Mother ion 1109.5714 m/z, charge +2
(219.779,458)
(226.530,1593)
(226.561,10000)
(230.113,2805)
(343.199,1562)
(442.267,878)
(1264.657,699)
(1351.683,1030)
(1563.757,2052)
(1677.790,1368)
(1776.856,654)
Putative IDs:
#1 TQIVVNPDSPAYETVTQLSR, probability 0.90
Mods: none
Molecular formula: C96H156N26O34
Explained intensity: 48%
From protein: Aspartate--tRNA ligase (aspS, A0A1M7SV08)
Residues: 46-65
Protein's organism: Fervidobacterium gondwanense
Observed mass: 2217.128 Da
Labelled peaks:
b2: 230.113
b3: 343.199
b4: 442.267
y11: 1264.657
y12: 1351.683
y14: 1563.757
y15: 1677.790
y16: 1776.856

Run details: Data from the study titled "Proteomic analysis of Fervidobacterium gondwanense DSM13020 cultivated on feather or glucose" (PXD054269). The analysed material came from Fervidobacterium gondwanense DSM 13020. Sample conditions: strain: DSM 13020; genome: CP126501. Peptides were produced with trypsin as the protease. The instrument in this experiment was Orbitrap Exploris 480.